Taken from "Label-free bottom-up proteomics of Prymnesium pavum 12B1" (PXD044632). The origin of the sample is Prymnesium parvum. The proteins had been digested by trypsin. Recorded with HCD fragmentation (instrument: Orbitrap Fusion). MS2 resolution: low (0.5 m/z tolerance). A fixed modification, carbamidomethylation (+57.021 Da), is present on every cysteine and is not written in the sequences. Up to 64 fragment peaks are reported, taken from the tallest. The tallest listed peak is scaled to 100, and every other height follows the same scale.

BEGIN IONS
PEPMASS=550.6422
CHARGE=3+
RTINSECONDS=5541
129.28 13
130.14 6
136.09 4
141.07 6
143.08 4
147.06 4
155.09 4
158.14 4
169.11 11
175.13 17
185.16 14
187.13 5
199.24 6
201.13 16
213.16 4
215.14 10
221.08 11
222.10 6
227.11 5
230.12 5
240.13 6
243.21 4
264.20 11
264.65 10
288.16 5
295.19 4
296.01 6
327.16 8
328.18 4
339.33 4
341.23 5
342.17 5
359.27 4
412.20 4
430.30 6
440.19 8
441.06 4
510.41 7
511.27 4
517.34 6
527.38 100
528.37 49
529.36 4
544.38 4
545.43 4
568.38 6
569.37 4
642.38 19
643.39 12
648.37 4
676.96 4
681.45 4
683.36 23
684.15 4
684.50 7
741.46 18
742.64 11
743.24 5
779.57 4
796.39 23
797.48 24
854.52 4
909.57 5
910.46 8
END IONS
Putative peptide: DLKPDNLLVDPAALR, 0.99
PTMs: none; Elemental formula: C73H124N20O23; Precursor error: -6.1 ppm; Matched intensity: 44%; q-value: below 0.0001; Protein: Protein kinase domain-containing protein (AB1Y20_016523, A0AB34ID12); Residues: 141-155; Observed mass: 1648.905 Da; Residues whose order the peaks leave open: D1-N6
Peak assignments: 175.13 is y1; 288.16 is y2; 359.27 is y3; 430.30 is y4; 527.38 is y5; 264.20 is y5(2+); 642.38 is y6; 741.46 is y7; 854.52 is y8; 683.36 is b6; 796.39 is b7; 909.57 is b8; 158.14 is y1-NH3; 341.23 is y3-H2O; 201.13 is a2; 742.64 is y7 M+1